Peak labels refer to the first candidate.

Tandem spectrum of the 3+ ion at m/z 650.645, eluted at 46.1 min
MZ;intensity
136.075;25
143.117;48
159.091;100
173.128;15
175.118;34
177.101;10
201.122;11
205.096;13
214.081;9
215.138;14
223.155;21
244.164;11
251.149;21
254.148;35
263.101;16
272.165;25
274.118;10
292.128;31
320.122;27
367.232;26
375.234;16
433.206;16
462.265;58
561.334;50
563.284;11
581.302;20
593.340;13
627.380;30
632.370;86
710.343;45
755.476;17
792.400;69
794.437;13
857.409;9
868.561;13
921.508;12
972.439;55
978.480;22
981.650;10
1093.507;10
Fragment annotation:
175.118: y1
375.234: y3
462.265: y4
561.334: y5
632.370: y6
792.400: y7
978.480: y8
1093.507: y9
251.149: b2
581.302: b6
710.343: b7
857.409: b8
972.439: b9
272.165: y5-H2O(2+)
223.155: a2
173.128: int(SI-CO)
201.122: int(SI)
263.101: int(FD)
159.091: imm. W
ID: HIGSSVEFDWC[Carbamidomethyl]AVSSIR (0.99)
Modifications: carbamidomethylation on C11
Chemical formula: C85H128N24O27S
Bonds covered: 11 of 16
Measured neutral mass: 1948.913 Da
Cleavage: one end was not made by the enzyme

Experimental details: The sample: material: liver. Proteins were digested with trypsin. Fragmented by HCD.